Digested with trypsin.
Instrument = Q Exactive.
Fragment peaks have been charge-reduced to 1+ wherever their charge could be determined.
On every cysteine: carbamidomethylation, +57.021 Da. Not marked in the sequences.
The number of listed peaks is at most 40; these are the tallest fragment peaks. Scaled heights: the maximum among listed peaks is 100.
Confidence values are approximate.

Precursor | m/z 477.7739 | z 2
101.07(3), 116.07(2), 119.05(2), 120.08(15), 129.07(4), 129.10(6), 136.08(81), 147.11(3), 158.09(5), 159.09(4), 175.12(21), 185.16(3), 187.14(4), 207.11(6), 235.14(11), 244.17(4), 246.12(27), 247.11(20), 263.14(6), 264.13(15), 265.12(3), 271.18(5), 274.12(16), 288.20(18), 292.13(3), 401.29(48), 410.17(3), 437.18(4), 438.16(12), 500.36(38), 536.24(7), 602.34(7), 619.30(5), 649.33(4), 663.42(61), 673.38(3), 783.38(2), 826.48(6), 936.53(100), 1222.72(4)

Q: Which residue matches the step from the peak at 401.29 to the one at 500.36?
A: The gap comes to 99.07. The residue that fits is valine (V), residue mass 99.07.

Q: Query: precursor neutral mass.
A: It is 953.533 Da, since (m/z − 1.00728) × 2 gives that value.

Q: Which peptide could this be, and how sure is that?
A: QYYVILR [99%]

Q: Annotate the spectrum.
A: a1 101.07 | imm Y 136.08 | y1-17 158.09 | y1 175.12 | internal YV-28 235.14 | internal YV 263.14 | a2 264.13 | y2-17 271.18 | b2-18 274.12 | y2 288.20 | b2 292.13 | y3 401.29 | b3-18 437.18 | b3-17 438.16 | y4 500.36 | b5-18 649.33 | y5 663.42 | y6 826.48

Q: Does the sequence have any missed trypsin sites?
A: Count: 0.

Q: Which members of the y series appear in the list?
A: y1, y2, y3, y4, y5 and y6.

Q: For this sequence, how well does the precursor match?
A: Calculated m/z 477.7740 implies an error of -0.2 ppm.

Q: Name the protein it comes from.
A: Spectrin beta chain (NEMVEDRAFT_v1g165235, A7S1C0), residues 2183 to 2189.